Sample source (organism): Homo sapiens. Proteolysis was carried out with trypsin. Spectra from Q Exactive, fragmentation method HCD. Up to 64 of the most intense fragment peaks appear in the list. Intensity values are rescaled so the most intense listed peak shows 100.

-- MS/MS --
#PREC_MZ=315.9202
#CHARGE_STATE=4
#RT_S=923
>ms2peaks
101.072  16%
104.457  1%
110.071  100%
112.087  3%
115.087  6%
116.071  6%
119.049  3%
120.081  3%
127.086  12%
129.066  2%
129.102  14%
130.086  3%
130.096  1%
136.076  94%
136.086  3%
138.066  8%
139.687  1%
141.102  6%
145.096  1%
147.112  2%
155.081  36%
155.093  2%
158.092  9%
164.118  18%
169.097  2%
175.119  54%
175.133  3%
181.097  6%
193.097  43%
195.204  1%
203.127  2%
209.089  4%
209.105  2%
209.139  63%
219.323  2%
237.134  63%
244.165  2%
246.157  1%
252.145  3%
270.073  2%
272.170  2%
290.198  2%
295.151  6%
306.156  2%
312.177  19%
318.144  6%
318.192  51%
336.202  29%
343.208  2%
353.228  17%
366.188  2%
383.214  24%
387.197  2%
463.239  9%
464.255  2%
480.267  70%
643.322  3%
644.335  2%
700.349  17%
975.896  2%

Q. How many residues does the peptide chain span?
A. 11 residues.

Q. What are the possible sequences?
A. HVVQPGYPAHR, probability 0.99

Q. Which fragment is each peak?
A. 110.07 -> immonium H, 136.08 -> immonium Y, 480.27 -> y4, 237.13 -> b2, 209.14 -> a2, 175.12 -> y1, 318.19 -> b3-H2O, 155.08 -> int(PG), 336.20 -> b3, 383.21 -> y3, 312.18 -> y2, 700.35 -> y6, 101.07 -> immonium Q, 127.09 -> int(PG-CO), 463.24 -> y8 2+, 158.09 -> y1-NH3, 318.14 -> int(PGY), 141.10 -> int(PA-CO), 295.15 -> y2-NH3, 112.09 -> immonium R-NH3, 169.10 -> int(PA), 366.19 -> y3-NH3, 306.16 -> int(PAH)

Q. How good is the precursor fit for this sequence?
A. The computed m/z is 315.9204; the error is therefore -0.5 ppm.